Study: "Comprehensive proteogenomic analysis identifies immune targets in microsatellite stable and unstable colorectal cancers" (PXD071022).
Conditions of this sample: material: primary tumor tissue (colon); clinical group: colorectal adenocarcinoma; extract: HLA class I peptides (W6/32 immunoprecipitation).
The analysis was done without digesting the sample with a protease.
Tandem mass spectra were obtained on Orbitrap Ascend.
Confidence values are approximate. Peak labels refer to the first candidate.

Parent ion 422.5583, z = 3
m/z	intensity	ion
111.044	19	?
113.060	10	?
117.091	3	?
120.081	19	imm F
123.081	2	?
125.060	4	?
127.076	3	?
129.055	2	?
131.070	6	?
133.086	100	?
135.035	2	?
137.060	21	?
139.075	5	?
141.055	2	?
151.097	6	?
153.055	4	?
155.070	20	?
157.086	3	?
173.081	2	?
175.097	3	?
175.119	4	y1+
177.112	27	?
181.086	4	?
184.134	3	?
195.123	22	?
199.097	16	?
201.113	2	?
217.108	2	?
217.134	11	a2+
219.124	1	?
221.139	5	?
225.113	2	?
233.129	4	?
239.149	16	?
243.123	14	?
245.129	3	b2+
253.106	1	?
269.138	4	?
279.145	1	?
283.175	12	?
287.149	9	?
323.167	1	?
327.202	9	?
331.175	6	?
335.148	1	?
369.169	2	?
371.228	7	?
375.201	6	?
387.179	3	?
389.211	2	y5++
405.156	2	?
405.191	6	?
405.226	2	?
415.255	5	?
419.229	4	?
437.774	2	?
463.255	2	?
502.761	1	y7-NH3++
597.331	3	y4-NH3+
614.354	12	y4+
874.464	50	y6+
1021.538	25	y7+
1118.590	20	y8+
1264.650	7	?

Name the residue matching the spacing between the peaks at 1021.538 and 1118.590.
The match is proline (P): gap 97.052, residue mass 97.053.

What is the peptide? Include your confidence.
FPFPYPWRR
ID confidence: almost certain
Not ruled out: -

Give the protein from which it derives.
Bombesin receptor-activated protein C6orf89 (C6orf89, Q6UWU4), residues 226 to 234.

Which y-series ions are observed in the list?
y1, y4, y5, y6, y7 and y8.

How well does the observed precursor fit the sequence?
+2.0 ppm, based on a calculated m/z of 422.5575.

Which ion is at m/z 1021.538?
The peak at m/z 1021.538 is assigned to y7+, which represents the last 7 residues (FPYPWRR), charge 1+.